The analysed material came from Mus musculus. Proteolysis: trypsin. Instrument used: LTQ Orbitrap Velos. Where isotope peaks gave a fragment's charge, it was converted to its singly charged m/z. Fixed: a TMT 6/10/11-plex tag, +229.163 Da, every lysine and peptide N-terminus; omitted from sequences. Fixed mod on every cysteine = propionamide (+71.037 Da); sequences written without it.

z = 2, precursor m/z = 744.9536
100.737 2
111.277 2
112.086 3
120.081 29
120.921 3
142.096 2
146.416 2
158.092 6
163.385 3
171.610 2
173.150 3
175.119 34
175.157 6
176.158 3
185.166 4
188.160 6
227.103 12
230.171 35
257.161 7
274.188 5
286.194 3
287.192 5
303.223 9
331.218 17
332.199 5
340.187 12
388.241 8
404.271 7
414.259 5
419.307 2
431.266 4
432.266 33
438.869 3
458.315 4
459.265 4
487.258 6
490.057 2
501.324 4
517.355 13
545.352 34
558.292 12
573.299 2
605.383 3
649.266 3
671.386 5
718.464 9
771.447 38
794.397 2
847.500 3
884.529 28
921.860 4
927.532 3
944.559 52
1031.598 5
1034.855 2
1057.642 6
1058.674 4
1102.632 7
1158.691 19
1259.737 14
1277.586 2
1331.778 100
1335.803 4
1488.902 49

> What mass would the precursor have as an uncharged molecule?
1487.893 Da = 2 × (m/z − 1.00728).

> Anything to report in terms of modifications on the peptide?
No modifications to list.

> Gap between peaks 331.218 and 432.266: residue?
It works out to 101.048, which fits threonine (T) (residue mass 101.048).

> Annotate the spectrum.
y_1	175.12
y_2	274.19
y_4	458.32
y_5	605.38
y_6	718.46
y_7	847.50
y_8	944.56
y_9	1057.64
y_10	1158.69
b_1	331.22
b_2	432.27
b_3	545.35
b_5	771.45
b_6	884.53
b_7	1031.60
b_8	1102.63
y_1-NH3	158.09
y_2-NH3	257.16
y_8-NH3	927.53
b_2-H2O	414.26
a_1	303.22
a_2	404.27
a_3	517.36
parent	1488.90
int(PE)	227.10
int(LFA)	332.20
int(IPE)	340.19
int(FAIV)	431.27
int(PELF)	487.26
int(PELFA)	558.29
Imm-R-NH3	112.09
Imm-F	120.08
tag ion	230.17

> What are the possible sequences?
1. TTIPELFAIVR (prob. 0.99)

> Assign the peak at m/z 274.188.
Peak at m/z 274.188, assigned y_2: the last 2 residues (VR), charge 1+.

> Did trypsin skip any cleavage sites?
None present.

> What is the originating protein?
CAP-Gly domain-containing linker protein 3 (Clip3, B9EHT4), residues 76 to 86.

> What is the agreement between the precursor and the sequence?
The m/z should be 744.9530 in theory, so the error is +0.8 ppm.